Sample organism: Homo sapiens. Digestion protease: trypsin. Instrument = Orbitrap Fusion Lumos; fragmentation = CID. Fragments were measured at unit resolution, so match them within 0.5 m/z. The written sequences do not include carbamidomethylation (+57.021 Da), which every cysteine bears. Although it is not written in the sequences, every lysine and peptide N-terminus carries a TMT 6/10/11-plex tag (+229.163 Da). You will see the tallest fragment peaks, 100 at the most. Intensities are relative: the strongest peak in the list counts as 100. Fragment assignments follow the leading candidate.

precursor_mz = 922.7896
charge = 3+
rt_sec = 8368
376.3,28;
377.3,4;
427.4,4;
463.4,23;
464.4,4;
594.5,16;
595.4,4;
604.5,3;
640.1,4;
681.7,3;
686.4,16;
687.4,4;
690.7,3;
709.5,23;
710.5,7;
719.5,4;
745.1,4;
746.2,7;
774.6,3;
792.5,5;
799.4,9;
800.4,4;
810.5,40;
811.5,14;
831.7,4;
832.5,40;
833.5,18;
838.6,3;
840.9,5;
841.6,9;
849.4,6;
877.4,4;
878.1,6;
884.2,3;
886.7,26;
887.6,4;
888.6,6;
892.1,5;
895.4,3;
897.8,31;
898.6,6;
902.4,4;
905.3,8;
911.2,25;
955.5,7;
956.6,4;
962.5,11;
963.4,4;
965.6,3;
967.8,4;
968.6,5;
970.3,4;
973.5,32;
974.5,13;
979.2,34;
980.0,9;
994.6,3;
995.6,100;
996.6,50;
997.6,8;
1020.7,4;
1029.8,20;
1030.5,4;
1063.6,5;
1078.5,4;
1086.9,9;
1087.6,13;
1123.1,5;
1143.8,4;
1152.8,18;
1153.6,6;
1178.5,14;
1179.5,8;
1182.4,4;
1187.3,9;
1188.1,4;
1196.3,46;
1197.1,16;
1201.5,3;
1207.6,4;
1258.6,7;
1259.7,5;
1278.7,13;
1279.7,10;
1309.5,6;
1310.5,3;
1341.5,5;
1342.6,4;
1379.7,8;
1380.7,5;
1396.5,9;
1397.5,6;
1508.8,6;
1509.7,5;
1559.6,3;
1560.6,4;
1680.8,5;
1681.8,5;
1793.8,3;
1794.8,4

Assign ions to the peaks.
- 376.3: y1 +K
- 463.4: y2 +S
- 594.5: y3 +M
- 709.5: y4 +D
- 810.5: y5 +T
- 973.5: y6 +Y
- 1258.6: y9 +GDL
- 745.1: y11++ +TE
- 886.7: y14++ +PDA
- 604.5: b3 +FNL
- 719.5: b4 +D
- 832.5: b5 +L
- 995.6: b6 +Y
- 1207.6: b8 +PD
- 1278.7: b9 +A
- 1379.7: b10 +T
- 1508.8: b11 +E
- 1680.8: b13 +GD
- 840.9: b13++
- 897.8: b14++ +L
- 979.2: b15++ +Y
- 1029.8: b16++ +T
- 1152.8: b18++ +DM
- 1196.3: b19++ +S
- 792.5: y5-H2O
- 955.5: y6-H2O
- 1086.9: b17++ or y7
- 1187.3: b19-H2O++ or y19-NH3++
- 464.4: y2 isotope
- 595.4: y3 isotope
- 710.5: y4 isotope
- 811.5: y5 isotope
- 833.5: b5 isotope
- 956.6: y6-H2O isotope
- 974.5: y6 isotope
- 996.6: b6 isotope
- 1259.7: y9 isotope
- 1279.7: b9 isotope
- 1380.7: b10 isotope
- 1509.7: b11 isotope
- 1681.8: b13 isotope

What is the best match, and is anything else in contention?
FNLDLYPDATEGDLYTDMSK (confidence 99%)

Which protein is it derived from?
Intermembrane lipid transfer protein VPS13C (VPS13C, Q709C8), residues 1157 to 1176.

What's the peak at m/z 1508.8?
At m/z 1508.8: b11, corresponding to the first 11 residues (FNLDLYPDATE), charge 1+.

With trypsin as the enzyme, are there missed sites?
None.

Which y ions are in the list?
y1, y2, y3, y4, y5, y6, y9, y11 and y14.